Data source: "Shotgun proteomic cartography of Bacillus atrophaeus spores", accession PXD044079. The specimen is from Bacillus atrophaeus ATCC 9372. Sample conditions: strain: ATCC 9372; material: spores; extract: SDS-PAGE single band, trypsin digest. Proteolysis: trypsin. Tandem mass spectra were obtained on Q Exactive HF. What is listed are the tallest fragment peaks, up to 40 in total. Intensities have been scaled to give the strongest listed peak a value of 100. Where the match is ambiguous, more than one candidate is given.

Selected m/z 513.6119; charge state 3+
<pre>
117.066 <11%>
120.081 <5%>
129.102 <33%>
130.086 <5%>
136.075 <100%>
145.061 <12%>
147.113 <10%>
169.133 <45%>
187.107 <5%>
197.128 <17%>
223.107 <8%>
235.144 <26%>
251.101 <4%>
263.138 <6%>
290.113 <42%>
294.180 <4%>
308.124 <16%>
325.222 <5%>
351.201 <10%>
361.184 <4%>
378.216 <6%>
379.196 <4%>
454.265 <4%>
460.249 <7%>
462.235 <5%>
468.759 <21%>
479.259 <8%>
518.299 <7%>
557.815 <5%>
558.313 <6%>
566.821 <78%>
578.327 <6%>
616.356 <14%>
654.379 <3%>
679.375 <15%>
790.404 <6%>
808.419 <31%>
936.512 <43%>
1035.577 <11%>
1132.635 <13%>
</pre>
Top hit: GSYVPVKETVQGFK [confident]
Modifications: none
Molecular formula: C71H111N17O21
Calculated mass: 1537.8140 Da
Precursor error: -0.1 ppm
Matched intensity: 97%
Bond coverage: 12 of 13
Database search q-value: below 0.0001
Protein match: ATP synthase subunit beta (atpD, A0ABM5M1Y4)
Location: 425-438
Precursor neutral mass: 1537.814 Da
Explained peaks:
<pre>
117.066 <11%> a2
120.081 <5%> F immonium
129.102 <33%> y1-H2O
130.086 <5%> y1-NH3
136.075 <100%> Y immonium
145.061 <12%> b2
147.113 <10%> y1
169.133 <45%> int VP-CO
187.107 <5%> ?
197.128 <17%> int VP
223.107 <8%> int SY-CO
235.144 <26%> int YV-CO
251.101 <4%> int SY
263.138 <6%> int YV
290.113 <42%> b3-H2O
294.180 <4%> y2
308.124 <16%> b3
325.222 <5%> int PVK
351.201 <10%> y3
361.184 <4%> ?
378.216 <6%> ?
379.196 <4%> ?
454.265 <4%> int PVKE
460.249 <7%> y8-NH3^2+
462.235 <5%> y4-NH3
468.759 <21%> y8^2+
479.259 <8%> y4
518.299 <7%> y9^2+
557.815 <5%> y10-H2O^2+
558.313 <6%> y10-NH3^2+
566.821 <78%> y10^2+
578.327 <6%> y5
616.356 <14%> y11^2+
654.379 <3%> int PVKETV
679.375 <15%> y6
790.404 <6%> y7-H2O
808.419 <31%> y7
936.512 <43%> y8
1035.577 <11%> y9
1132.635 <13%> y10
</pre>